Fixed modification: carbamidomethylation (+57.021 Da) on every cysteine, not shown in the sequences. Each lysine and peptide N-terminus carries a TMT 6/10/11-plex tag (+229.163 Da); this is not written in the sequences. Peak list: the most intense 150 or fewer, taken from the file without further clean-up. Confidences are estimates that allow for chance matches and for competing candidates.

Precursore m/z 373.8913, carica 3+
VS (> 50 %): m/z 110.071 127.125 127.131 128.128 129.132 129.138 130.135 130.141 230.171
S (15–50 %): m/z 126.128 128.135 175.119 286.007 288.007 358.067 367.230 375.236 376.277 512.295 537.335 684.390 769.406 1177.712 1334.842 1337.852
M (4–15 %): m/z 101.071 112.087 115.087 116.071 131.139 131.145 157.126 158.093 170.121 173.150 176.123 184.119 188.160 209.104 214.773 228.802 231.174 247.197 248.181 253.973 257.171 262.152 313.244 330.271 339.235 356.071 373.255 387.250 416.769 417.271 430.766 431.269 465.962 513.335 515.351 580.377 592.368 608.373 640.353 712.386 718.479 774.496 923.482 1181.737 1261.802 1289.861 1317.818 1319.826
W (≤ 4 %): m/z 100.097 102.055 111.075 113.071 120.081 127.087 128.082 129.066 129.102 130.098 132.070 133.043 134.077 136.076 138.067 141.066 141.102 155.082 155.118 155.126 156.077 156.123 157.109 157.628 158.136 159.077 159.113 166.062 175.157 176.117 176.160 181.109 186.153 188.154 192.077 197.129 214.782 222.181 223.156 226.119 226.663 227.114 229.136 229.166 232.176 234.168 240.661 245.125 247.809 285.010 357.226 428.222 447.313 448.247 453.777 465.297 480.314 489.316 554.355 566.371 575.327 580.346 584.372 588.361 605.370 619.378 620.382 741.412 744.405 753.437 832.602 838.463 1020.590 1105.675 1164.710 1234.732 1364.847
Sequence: HLGAHLSR - 0.95
Mods: only the fixed ones; Elemental formula: C46[13C]4H83N16[15N]O12; Monoisotopic mass: 1118.6512 Da; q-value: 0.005; From protein: Arf-GAP with GTPase, ANK repeat and PH domain-containing protein 3 (AGAP3, Q96P47); Position in protein: 670-677; Neutral mass: 1118.652 Da
Assignments:
imm. H: 110.071
imm. H isotope: 111.075
imm. R-NH3: 112.087
tag reporter: 126.128
tag reporter: 127.125
tag reporter: 127.131
tag reporter: 128.128
tag reporter: 128.135
tag reporter: 129.132
tag reporter: 129.138
tag reporter: 130.135
tag reporter: 130.141
tag reporter: 131.139
tag reporter: 131.145
y1-H2O: 157.109
y1-NH3: 158.093
y1: 175.119
y1 isotope: 176.123
b1²⁺: 184.119
intact tag: 230.171
intact tag isotope: 231.174
intact tag 2nd isotope: 232.176
b2²⁺: 240.661
y2-NH3: 245.125
y2: 262.152
a1: 339.235
y3-H2O: 357.226
b1: 367.230
b2: 480.314
y4: 512.295
b3: 537.335
a4: 580.377
b4: 608.373
y6: 640.353
y7: 753.437

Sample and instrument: This one is from Homo sapiens. The protease here was trypsin. Instrument = Q Exactive HF-X. The peak lists were processed by MaxQuant, which moves fragments of known charge to their 1+ m/z.